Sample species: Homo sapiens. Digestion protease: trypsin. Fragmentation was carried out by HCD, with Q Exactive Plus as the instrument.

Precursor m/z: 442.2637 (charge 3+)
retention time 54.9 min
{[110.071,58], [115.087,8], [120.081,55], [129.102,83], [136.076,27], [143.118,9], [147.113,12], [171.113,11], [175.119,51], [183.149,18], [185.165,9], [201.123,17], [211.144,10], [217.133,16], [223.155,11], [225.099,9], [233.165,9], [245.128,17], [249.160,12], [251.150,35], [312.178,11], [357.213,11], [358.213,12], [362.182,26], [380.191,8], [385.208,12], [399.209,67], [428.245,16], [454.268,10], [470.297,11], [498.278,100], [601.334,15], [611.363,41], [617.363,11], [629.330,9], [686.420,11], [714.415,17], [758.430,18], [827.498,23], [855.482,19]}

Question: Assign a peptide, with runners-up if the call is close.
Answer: LKDLPFIVSHR (near certain, 98%)

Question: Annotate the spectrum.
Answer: y1 = 175.119, y2 = 312.178, y3 = 399.209, y4 = 498.278, y5 = 611.363, y6 = 758.430, y7 = 855.482, y7²⁺ = 428.245, b3 = 357.213, b4 = 470.297, b6 = 714.415, b7 = 827.498, a6 = 686.420, internal LP-CO = 183.149, internal LP = 211.144, internal PF-CO = 217.133, internal SH = 225.099, internal PF = 245.128, internal LPF = 358.213, internal KDLP = 454.268, imm H = 110.071, imm F = 120.081

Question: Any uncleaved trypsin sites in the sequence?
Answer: Total missed: 1 (after K2).

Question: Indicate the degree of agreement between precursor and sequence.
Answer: The error is +2.2 ppm relative to the theoretical m/z of 442.2627.

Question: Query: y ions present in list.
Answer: y1, y2, y3, y4, y5, y6 and y7.